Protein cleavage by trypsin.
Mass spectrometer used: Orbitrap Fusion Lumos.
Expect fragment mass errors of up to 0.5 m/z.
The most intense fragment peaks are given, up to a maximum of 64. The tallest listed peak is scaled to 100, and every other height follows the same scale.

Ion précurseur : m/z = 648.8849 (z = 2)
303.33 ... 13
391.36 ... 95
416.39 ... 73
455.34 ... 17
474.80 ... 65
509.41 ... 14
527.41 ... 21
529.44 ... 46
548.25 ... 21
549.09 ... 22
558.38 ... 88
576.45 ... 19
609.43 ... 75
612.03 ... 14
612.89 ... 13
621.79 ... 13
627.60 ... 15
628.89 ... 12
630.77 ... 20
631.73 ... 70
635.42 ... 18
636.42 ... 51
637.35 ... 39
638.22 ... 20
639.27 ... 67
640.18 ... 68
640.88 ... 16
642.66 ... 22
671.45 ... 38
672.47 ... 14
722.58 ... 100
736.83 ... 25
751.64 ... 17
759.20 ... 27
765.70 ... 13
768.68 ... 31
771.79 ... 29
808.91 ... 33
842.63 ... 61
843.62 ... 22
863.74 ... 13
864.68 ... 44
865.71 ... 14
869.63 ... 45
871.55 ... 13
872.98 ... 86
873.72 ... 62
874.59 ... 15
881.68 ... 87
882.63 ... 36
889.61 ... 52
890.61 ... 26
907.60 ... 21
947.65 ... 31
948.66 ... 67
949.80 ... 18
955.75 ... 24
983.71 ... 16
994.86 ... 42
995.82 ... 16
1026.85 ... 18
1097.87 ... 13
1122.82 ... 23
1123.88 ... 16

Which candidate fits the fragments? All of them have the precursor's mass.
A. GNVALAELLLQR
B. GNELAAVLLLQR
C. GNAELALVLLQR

(A)
Series b and y, matched ions: 13 for A, 8 for B and 9 for C.

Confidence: secure, 99%
Assigned peaks: 303.33 is y2, 416.39 is y3, 455.34 is b5, 509.41 is b6-NH3, 529.44 is y4, 640.18 is p-H2O^2, 642.66 is y5, 768.68 is b8, 842.63 is y7, 843.62 is y7 13C, 881.68 is b9, 882.63 is b9 13C, 955.75 is y8, 1026.85 is y9, 1122.82 is b11, 1123.88 is b11 13C